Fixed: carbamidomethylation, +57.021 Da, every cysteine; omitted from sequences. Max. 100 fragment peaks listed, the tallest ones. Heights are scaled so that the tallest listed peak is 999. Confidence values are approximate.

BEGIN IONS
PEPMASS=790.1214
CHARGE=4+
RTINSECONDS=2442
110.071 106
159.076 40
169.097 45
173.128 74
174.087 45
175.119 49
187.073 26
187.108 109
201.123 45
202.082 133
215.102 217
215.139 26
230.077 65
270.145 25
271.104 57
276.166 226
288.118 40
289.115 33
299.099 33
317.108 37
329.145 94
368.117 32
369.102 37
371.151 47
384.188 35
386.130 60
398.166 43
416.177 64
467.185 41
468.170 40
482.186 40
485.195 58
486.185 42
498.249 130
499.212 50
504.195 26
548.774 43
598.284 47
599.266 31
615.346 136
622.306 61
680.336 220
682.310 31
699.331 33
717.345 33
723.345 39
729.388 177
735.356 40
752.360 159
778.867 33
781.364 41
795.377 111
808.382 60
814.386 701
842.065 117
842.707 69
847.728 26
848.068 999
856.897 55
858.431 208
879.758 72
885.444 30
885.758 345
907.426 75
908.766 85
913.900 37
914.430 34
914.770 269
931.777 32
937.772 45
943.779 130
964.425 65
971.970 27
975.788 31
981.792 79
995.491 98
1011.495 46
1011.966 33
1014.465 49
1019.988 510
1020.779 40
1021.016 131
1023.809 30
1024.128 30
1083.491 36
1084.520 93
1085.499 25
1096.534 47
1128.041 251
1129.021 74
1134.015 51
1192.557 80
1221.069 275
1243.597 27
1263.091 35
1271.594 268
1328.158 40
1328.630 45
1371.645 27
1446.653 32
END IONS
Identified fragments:
* 175.119 = y1
* 276.166 = y2
* 615.346 = y5
* 729.388 = y6
* 858.431 = y7
* 995.491 = y8
* 498.249 = y8++
* 1096.534 = y9
* 548.774 = y9++
* 1243.597 = y10
* 622.306 = y10++
* 735.356 = y12++
* 778.867 = y13++
* 680.336 = y17+++
* 1084.520 = y18++
* 723.345 = y18+++
* 1128.041 = y19++
* 752.360 = y19+++
* 1192.557 = y20++
* 795.377 = y20+++
* 1221.069 = y21++
* 814.386 = y21+++
* 1271.594 = y22++
* 848.068 = y22+++
* 885.758 = y23+++
* 1371.645 = y24++
* 914.770 = y24+++
* 943.779 = y25+++
* 981.792 = y26+++
* 215.102 = b2
* 329.145 = b3
* 416.177 = b4
* 717.345 = b7
* 1011.495 = y17-NH3++
* 1263.091 = y22-NH3++
* 398.166 = b4-H2O
* 485.195 = b5-H2O
* 486.185 = b5-NH3
* 598.284 = b6-H2O
* 599.266 = b6-NH3
* 699.331 = b7-H2O
* 187.108 = a2
* 159.076 = internal TG
* 173.128 = internal SL-CO
* 174.087 = internal NS-CO
* 187.073 = internal GE
* 201.123 = internal SL
* 202.082 = internal NS
* 215.139 = internal LT
* 230.077 = internal DN
* 271.104 = internal NSS-H2O
* 288.118 = internal TGE
* 289.115 = internal NSS
* 299.099 = internal DNS-H2O
* 317.108 = internal DNS
* 110.071 = H immonium
Candidate: VDNSSLTGESEPQTRSPEFTHENPLETR (secure, 99%)
Theoretical neutral mass: 3156.4596 Da; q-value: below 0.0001; Observed mass: 3156.456 Da

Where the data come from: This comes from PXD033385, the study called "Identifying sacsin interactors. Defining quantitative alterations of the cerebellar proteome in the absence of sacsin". Species in the dataset: Homo sapiens and Mus musculus. Sample details: strain: C57BL/6; material: cerebellum; genotype: Sacs knockout; extract: whole tissue lysate (8 M urea); method: Orbitrap Exploris 480. The protease used was trypsin. The fragmentation method was HCD.